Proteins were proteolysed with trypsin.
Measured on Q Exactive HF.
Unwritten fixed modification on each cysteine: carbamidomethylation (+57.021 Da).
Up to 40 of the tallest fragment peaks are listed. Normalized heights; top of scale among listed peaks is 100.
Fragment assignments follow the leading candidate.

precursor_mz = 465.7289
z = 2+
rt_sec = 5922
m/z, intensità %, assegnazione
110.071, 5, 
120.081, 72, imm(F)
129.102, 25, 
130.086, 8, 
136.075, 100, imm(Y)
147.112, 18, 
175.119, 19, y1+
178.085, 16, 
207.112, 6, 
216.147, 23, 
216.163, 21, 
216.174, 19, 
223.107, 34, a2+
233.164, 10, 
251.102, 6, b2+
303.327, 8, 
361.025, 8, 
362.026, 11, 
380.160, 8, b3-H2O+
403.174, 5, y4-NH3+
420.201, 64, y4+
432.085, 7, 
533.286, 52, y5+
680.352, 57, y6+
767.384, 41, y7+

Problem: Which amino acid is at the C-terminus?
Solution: The residue is arginine (R).

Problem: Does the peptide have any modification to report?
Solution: No modification to report.

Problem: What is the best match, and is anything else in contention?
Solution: YSFLGGMR, firm, 99%

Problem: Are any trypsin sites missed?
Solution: Missed sites: 0.